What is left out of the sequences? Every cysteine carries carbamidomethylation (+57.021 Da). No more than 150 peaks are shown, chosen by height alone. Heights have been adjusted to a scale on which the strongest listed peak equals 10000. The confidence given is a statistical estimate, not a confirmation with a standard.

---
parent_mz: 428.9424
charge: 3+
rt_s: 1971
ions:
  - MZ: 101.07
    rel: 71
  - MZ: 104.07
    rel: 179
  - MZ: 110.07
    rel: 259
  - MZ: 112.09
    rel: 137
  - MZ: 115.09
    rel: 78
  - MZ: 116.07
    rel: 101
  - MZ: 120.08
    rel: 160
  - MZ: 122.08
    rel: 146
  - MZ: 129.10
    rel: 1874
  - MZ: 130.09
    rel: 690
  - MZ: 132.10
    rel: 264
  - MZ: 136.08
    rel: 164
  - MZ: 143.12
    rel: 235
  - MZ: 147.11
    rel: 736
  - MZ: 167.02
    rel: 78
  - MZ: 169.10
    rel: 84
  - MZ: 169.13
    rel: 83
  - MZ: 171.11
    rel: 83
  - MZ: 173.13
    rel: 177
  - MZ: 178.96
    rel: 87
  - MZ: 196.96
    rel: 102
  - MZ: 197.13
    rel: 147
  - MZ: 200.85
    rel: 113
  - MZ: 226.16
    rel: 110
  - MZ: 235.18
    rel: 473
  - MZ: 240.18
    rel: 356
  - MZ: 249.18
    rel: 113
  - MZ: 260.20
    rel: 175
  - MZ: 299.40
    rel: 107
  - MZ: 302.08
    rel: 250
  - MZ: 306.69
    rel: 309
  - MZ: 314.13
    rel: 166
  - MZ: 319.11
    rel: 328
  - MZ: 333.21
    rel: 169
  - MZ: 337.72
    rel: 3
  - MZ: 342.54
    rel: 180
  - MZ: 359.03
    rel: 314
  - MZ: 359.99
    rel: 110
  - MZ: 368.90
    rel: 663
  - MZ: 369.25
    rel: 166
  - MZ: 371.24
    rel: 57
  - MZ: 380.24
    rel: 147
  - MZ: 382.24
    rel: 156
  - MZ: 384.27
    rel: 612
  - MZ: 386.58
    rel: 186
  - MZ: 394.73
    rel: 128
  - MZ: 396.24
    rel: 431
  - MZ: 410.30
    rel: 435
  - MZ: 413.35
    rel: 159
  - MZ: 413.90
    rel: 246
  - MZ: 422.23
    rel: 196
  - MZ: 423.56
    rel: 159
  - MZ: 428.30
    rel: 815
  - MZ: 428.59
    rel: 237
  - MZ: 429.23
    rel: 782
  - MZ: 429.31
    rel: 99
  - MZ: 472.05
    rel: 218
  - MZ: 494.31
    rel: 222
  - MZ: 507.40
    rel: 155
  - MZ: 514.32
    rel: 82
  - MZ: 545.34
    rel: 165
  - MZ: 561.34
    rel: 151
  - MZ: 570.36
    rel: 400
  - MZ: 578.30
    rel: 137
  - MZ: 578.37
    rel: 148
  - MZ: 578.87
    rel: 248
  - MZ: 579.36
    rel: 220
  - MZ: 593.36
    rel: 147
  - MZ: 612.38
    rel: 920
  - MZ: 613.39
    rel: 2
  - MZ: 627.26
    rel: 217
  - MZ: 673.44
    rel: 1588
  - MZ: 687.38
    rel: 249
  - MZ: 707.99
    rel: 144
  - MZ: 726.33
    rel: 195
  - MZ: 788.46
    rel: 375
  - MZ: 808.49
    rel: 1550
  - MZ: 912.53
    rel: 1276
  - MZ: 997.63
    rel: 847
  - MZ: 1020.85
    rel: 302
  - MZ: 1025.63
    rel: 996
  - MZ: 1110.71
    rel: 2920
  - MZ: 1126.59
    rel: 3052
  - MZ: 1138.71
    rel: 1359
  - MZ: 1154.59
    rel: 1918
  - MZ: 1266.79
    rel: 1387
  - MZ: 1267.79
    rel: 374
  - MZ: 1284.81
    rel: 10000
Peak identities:
112.09 R-NH3 immonium
120.08 b2-NH3^2
129.10 y1-H2O
130.09 y1-NH3
147.11 y1
240.18 b4-H2O^2
249.18 b4^2
260.20 y2
306.69 b5^2
384.27 b3
394.73 y7^2
561.34 b10-NH3^2
612.38 b5
613.39 b5+i
673.44 y6
788.46 y7
912.53 b8
997.63 a9
1025.63 b9
1110.71 y10-H2O
1138.71 b10
1284.81 parent
Leading candidate: RVKLDGSRLIK
ID confidence: confident
Modified residues: none | Elemental formula: C56H105N19O15 | Explained intensity: 55% | Protein match: Small ribosomal subunit protein eS7 (RPS7, P62081) | Taxon: Homo sapiens | Observed mass: 1283.805 Da

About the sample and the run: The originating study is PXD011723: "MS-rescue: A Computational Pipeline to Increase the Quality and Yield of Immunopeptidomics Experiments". Source species: Homo sapiens. Detergent lysis, W6/32 anti-HLA class I immunoprecipitation, acid elution, reversed-phase prefractionation pooled into two fractions (odd/even), nano-UPLC-MS/MS on Orbitrap Fusion Lumos, unspecific cleavage, label-free. Sample details: strain: Jurkat; material: cells; health: T-cell acute lymphoblastic leukemia; treatment: lysis with Triton X-100; dose: 0.113% (w/v); detergent concentration: high relative to critical micelle concentration; extract: HLA class I immunoprecipitation (W6/32); fraction: pooled odd fractions. The peptides were not produced by a protease digestion step. For these measurements the instrument was Orbitrap Fusion Lumos.